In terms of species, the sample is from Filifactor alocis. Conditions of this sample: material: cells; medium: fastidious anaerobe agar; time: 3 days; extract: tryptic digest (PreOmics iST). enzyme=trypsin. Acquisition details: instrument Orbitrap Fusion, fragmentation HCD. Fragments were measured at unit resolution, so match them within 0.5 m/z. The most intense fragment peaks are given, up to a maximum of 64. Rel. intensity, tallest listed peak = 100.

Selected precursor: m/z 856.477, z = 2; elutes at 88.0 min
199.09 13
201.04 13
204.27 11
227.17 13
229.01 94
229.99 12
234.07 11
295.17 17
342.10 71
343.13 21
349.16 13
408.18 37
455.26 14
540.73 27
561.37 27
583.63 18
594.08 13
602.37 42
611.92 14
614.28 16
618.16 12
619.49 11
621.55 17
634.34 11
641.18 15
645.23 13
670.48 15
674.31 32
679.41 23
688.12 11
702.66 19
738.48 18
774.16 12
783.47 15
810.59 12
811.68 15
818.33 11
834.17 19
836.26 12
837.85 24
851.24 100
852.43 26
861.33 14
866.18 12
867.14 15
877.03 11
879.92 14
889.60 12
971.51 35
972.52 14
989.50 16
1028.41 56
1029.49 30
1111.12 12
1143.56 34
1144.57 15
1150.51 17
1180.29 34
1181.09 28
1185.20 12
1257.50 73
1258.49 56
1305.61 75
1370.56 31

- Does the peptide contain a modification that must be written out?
  None.

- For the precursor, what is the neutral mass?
  The m/z less the proton mass (1.00728), all multiplied by 2, is 1710.939 Da.

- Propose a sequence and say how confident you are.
  VELINDGPVTILVDSK
Est. probability: 99%
Next best: none

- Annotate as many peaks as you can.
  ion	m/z
y2	234.07
y3	349.16
y5	561.37
y6	674.31
y9	971.51
y10	1028.41
y11	1143.56
y12	1257.50
y13	1370.56
b2	229.01
b3	342.10
b4	455.26
a2	201.04
y9 M+1	972.52
y10 M+1	1029.49
y11 M+1	1144.57
y12 M+1	1258.49

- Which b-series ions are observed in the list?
  b2, b3 and b4.

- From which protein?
  D-aminoacyl-tRNA deacylase (dtd, D6GSB1), residues 131 to 146.

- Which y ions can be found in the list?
  y2, y3, y5, y6, y9, y10, y11, y12 and y13.